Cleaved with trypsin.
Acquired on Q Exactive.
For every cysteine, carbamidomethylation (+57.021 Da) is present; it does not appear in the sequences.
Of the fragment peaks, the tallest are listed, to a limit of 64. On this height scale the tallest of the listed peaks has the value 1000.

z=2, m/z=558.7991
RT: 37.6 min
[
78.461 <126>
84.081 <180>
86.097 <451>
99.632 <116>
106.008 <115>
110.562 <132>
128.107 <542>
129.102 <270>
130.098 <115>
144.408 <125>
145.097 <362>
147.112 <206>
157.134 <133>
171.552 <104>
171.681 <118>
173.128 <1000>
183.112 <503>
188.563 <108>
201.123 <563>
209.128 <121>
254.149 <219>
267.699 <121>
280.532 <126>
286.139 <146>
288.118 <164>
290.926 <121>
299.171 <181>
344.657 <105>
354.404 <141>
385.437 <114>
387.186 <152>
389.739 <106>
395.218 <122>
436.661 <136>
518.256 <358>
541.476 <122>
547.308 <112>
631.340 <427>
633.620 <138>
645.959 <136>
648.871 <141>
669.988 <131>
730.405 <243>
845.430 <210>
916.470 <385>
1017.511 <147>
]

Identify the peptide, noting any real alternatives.
- VTADVINAADK [confident]

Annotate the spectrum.
  84.081 Imm-K-NH3
  86.097 Imm-L/I
  129.102 y1-H2O
  147.112 y1
  173.128 a2
  183.112 b2-H2O
  201.123 b2
  254.149 b3-H2O
  286.139 internal ADV
  288.118 internal TAD
  299.171 internal INA
  387.186 b4
  518.256 y5
  631.340 y6
  730.405 y7
  845.430 y8
  916.470 y9
  1017.511 y10

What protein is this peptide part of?
D-3-phosphoglycerate dehydrogenase (PHGDH, A0A671YUI3), residues 59 to 69.

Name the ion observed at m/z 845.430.
The peak at m/z 845.430 is y8: the last 8 residues (DVINAADK), charge 1+.